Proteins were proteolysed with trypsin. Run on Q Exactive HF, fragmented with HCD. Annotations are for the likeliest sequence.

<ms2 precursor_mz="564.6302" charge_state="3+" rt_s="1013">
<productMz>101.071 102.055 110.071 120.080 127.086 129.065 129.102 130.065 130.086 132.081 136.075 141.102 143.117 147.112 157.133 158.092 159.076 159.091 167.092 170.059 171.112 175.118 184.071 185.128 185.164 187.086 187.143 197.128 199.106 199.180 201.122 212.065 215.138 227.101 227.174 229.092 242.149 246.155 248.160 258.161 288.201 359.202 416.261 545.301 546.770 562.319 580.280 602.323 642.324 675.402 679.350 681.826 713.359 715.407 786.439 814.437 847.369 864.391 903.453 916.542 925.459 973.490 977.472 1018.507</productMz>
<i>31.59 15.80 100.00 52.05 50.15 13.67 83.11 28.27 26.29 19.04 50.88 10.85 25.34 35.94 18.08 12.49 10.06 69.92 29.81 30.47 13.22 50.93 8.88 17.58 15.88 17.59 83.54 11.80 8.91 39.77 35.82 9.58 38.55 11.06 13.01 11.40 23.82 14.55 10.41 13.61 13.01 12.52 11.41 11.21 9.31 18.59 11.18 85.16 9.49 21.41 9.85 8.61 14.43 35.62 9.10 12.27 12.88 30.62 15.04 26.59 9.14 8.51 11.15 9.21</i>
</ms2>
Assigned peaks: [(175.118, "y1 +R"), (288.201, "y2 +L"), (416.261, "y3 +Q"), (545.301, "y4 +E"), (602.323, "y5 +G"), (715.407, "y6 +I"), (229.092, "b2 +NN"), (864.391, "b8"), (977.472, "b9 +I"), (158.092, "y1-NH3"), (212.065, "b2-NH3"), (847.369, "b8-NH3"), (101.071, "imm. Q"), (102.055, "imm. E"), (110.071, "imm. H")]
What it could be:
- NNAAH(cam)GIEIIGEQLR [60%]
- NNAAHGIE(cam)IIGEQLR [5%]
- other [35%]
The site of the modification is ambiguous.